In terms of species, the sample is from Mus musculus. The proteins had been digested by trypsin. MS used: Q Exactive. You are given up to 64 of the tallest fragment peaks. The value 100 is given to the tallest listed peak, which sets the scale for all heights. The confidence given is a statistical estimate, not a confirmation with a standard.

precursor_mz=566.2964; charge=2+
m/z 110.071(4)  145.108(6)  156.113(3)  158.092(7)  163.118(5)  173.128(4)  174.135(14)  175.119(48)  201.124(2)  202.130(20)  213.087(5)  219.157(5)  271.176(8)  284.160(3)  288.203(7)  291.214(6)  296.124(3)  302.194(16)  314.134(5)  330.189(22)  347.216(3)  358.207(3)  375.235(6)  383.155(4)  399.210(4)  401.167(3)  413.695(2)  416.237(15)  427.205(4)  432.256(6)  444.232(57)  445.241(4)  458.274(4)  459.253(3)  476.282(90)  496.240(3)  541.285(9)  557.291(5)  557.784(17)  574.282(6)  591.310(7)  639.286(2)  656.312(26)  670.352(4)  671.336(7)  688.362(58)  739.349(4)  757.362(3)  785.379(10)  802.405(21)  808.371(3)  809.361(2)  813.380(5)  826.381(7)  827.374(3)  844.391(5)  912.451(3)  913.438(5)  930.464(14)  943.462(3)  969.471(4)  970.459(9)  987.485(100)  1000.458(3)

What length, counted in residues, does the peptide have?
Number of residues: 9.

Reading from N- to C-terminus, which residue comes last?
Arginine (R)

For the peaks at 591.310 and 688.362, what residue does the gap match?
Delta = 97.052; match: proline (P) (residue mass 97.053).

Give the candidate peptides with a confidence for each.
[iTRAQ4plex]-GQNPDTSIR - almost certain, 99%

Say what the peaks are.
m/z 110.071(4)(none)  145.108(6)(intact tag)  156.113(3)(none)  158.092(7)(y1-17)  163.118(5)(none)  173.128(4)(int SI-28)  174.135(14)(a1)  175.119(48)(y1)  201.124(2)(int SI)  202.130(20)(b1)  213.087(5)(int PD)  219.157(5)(none)  271.176(8)(y2-17)  284.160(3)(none)  288.203(7)(y2)  291.214(6)(none)  296.124(3)(int PDT-18)  302.194(16)(a2)  314.134(5)(int PDT)  330.189(22)(b2)  347.216(3)(none)  358.207(3)(y3-17)  375.235(6)(y3)  383.155(4)(none)  399.210(4)(none)  401.167(3)(int PDTS)  413.695(2)(none)  416.237(15)(a3)  427.205(4)(b3-17)  432.256(6)(none)  444.232(57)(b3)  445.241(4)(none)  458.274(4)(y4-18)  459.253(3)(y4-17)  476.282(90)(y4)  496.240(3)(none)  541.285(9)(b4)  557.291(5)(prec-18^2)  557.784(17)(prec-17^2)  574.282(6)(y5-17)  591.310(7)(y5)  639.286(2)(b5-17)  656.312(26)(b5)  670.352(4)(y6-18)  671.336(7)(y6-17)  688.362(58)(y6)  739.349(4)(b6-18)  757.362(3)(b6)  785.379(10)(y7-17)  802.405(21)(y7)  808.371(3)(none)  809.361(2)(none)  813.380(5)(none)  826.381(7)(b7-18)  827.374(3)(none)  844.391(5)(b7)  912.451(3)(y8-18)  913.438(5)(y8-17)  930.464(14)(y8)  943.462(3)(none)  969.471(4)(none)  970.459(9)(none)  987.485(100)(none)  1000.458(3)(none)

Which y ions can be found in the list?
y1, y2, y3, y4, y5, y6, y7 and y8.